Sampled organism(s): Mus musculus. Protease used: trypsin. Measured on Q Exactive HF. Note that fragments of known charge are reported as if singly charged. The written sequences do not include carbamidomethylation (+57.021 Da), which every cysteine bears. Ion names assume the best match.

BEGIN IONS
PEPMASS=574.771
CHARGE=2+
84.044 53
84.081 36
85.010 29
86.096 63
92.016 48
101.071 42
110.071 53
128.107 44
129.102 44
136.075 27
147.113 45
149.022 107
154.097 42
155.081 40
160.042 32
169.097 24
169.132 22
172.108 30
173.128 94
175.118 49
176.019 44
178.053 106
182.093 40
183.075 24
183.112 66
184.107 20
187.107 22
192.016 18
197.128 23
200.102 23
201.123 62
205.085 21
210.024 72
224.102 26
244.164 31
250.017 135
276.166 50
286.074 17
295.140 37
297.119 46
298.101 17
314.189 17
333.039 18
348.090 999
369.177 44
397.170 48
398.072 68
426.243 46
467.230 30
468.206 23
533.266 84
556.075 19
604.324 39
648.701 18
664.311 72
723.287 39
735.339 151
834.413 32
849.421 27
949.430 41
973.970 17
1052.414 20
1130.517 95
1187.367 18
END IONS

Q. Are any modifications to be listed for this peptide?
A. No, nothing to report.

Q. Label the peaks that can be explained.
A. {"y1": 175.118, "y2": 276.166, "y5": 533.266, "y6": 664.311, "y7": 735.339, "y8": 834.413, "y9": 949.430, "b2": 200.102, "b2-H2O": 182.093, "b2-NH3": 183.075, "b3-H2O": 297.119, "b3-NH3": 298.101, "b4-NH3": 397.170, "b5-H2O": 467.230, "b5-NH3": 468.206, "a1": 101.071, "a2": 172.108, "imm. E-H2O": 84.044}

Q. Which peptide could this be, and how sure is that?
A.
1) QADVAMGAETR 99%

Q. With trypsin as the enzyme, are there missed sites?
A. Count: 0.

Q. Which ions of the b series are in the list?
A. b2.

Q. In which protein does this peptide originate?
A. Unconventional myosin-VIIa (Myo7a, P97479), residues 594 to 604.